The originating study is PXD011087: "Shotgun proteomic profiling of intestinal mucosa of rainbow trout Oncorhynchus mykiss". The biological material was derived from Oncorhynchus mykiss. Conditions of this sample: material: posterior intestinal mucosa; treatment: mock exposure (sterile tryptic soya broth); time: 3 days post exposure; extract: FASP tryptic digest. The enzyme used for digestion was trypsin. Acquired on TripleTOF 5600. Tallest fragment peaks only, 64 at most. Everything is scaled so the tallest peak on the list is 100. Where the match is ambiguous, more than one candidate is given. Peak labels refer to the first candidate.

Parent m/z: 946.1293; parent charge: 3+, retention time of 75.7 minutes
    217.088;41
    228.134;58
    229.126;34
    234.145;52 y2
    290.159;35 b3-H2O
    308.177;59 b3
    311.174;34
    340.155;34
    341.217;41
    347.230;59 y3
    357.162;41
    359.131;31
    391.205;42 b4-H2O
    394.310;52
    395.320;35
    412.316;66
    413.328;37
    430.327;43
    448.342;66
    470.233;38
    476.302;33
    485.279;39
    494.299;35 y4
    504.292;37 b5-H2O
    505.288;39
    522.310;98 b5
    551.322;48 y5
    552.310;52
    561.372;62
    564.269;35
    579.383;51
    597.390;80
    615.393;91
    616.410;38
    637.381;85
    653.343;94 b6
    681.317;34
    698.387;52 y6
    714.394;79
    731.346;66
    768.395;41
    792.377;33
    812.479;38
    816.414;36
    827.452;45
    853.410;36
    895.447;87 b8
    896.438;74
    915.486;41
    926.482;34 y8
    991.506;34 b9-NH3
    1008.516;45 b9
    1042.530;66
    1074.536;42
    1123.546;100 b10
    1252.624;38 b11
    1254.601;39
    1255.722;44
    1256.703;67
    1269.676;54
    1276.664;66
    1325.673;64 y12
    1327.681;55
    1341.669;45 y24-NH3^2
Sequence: HGITIMNQIDEC[Carbamidomethyl]VGNLDDLFGFLSK
Certainty: 99%
Elemental formula: C124H194N32O40S2; Mass error: +3.1 ppm; Cleavages seen: 14 of 24; Measured neutral mass: 2835.366 Da; Residues the ladder does not order: H1-I3, T4-I5, N7-Q8, C12-V13, G14-D17, D18-L19, S24-K25